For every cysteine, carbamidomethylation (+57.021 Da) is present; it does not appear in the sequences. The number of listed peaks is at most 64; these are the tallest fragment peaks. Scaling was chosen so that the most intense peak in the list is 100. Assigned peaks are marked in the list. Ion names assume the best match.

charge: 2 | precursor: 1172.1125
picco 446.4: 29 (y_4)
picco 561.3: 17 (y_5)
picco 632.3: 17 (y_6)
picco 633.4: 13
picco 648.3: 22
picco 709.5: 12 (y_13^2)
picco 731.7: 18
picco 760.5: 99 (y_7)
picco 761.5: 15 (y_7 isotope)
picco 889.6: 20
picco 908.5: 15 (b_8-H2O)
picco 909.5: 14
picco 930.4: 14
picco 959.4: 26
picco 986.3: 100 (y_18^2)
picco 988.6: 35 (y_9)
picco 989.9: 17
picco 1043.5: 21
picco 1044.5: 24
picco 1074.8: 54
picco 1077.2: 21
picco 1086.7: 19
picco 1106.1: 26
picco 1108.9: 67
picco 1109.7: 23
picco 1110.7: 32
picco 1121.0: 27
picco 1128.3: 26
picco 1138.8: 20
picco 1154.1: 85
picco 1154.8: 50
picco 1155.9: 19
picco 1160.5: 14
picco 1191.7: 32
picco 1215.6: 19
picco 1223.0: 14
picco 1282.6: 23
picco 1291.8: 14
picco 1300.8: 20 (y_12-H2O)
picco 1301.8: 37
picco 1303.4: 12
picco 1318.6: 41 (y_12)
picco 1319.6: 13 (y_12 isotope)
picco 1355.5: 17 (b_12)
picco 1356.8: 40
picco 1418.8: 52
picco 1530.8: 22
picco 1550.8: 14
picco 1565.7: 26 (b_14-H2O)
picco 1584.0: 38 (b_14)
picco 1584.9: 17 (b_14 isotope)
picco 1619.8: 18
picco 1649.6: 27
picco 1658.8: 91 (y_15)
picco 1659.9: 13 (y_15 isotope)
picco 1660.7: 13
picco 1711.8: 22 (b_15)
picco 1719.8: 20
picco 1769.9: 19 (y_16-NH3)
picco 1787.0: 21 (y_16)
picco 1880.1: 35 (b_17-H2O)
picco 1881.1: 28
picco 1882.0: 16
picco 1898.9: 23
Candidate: EKDLAQLQVQSDLDKADLSAR
Estimated probability: 99%
Modifications: none
Elemental formula: C98H167N29O37
Calculated monoisotopic mass: 2342.2078 Da
Mass error: +1.1 ppm
Share of listed intensity explained: 39%
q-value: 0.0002
Source protein: Ciliary rootlet coiled-coil, rootletin (Crocc, A0A8I5ZN13)
Position in protein: 380-400
Taxon: Rattus norvegicus

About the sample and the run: Sample origin: Rattus norvegicus. Recorded for this sample: strain: Brown Norway; material: retina. Protease: trypsin. Note that the instrument was LTQ Orbitrap Velos. The fragment scans are low resolution (about ±0.5 m/z).